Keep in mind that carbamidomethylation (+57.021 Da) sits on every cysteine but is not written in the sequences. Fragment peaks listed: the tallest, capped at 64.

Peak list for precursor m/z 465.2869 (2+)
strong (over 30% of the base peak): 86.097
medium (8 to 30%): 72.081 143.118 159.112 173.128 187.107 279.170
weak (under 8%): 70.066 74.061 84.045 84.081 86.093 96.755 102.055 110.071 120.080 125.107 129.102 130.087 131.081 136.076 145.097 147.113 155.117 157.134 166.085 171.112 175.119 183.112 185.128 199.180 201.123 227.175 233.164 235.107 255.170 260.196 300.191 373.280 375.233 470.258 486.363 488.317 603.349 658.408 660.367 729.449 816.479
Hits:
  LSAGDILLK | 0.99
Modified residues: none
Monoisotopic mass: 928.5593 Da
Mass error: -0.1 ppm
Intensity explained: 48%
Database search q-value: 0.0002
From protein: Leucine-rich repeat-containing protein 1 (TrispH2_005790, A0ACD6BAH4)
Residues: 724-732
Matched peaks: 84.08 -> imm K-NH3; 86.10 -> imm L/I; 129.10 -> y1-H2O; 130.09 -> y1-NH3; 147.11 -> y1; 173.13 -> a2; 183.11 -> b2-H2O; 199.18 -> int(IL-CO); 201.12 -> b2; 227.18 -> int(IL); 260.20 -> y2; 373.28 -> y3; 486.36 -> y4; 658.41 -> y6; 729.45 -> y7; 816.48 -> y8

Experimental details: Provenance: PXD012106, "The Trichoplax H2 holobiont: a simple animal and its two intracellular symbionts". The sample comes from Trichoplax sp. H2. Conditions of this sample: material: whole animals. The digestion used trypsin. MS/MS on Q Exactive, fragmentation by HCD.